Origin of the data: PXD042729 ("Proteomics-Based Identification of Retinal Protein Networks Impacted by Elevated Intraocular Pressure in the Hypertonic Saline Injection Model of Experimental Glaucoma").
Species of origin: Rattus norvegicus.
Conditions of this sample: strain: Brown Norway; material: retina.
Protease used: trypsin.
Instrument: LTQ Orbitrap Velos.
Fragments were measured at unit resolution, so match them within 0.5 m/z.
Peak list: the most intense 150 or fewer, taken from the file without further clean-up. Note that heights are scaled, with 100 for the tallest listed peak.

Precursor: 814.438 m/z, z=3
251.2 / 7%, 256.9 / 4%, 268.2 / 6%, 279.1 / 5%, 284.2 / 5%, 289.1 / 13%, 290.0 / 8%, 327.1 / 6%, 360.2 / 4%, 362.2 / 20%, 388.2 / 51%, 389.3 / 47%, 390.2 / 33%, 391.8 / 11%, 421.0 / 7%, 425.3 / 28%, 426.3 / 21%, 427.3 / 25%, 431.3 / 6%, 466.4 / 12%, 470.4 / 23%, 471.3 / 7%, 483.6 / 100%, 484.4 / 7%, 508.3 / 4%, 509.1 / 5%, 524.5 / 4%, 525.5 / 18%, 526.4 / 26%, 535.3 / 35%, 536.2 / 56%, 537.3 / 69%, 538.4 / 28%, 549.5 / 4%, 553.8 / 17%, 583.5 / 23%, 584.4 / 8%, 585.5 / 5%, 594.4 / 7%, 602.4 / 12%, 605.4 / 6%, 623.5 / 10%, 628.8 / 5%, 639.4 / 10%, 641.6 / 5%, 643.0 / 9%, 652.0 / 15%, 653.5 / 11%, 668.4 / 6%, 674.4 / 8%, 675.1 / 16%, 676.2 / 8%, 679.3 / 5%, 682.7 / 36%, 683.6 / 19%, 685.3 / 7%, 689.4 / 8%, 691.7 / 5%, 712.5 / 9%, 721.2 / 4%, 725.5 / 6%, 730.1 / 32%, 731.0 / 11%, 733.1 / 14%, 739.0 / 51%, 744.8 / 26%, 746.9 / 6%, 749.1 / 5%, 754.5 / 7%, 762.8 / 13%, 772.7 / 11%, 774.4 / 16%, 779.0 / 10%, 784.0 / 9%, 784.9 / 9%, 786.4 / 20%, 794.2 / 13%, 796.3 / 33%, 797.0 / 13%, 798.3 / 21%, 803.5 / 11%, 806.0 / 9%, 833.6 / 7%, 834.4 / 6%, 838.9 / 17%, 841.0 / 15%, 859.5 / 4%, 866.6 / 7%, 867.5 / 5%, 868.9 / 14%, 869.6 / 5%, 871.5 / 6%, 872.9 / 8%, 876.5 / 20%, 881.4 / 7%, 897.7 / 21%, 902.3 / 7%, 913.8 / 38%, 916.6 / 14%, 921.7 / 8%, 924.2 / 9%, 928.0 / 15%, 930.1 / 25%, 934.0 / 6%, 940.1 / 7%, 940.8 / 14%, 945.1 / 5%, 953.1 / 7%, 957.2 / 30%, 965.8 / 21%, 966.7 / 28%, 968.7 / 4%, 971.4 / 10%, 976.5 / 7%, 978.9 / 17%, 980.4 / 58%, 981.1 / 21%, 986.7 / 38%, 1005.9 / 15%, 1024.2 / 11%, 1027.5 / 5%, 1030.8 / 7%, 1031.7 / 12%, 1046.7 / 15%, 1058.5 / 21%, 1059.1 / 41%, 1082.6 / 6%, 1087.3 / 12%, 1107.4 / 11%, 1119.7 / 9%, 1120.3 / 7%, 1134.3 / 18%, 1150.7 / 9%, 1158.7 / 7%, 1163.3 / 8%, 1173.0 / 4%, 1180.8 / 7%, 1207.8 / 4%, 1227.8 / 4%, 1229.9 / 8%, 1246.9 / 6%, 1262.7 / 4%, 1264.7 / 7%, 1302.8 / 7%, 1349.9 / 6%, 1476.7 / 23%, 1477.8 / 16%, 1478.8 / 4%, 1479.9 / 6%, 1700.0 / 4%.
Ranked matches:
1) VNLGVGAYRTDDSQPWVLPVVR [0.99]
Modified residues: none
Chemical formula: C110H173N31O32
Calculated mass: 2440.2863 Da
Cleavages seen: 11 of 21
Observed mass: 2440.292 Da
Residues the ladder does not order: V1-L3, G4-V5, G6-Y8, R9-T10, P15-W16, P19-V21
Peaks accounted for: y4 at 470.4, y4 isotope at 471.3, y8(2+) or b5 at 483.6, y5 at 583.5, y5 isotope at 584.4, b7-NH3 at 594.4, b13(2+) at 675.1, y6 at 682.7, y6 isotope at 683.6, b14-H2O(2+) at 730.1, b14(2+) at 739.0, b8 at 774.4, b17(2+) at 930.1, y8 at 965.8, y17(2+) at 980.4, b18(2+) at 986.7, b10 at 1031.7, y19(2+) at 1058.5, b21(2+) at 1134.3, y10 at 1180.8, b14 at 1476.7, b14 isotope at 1477.8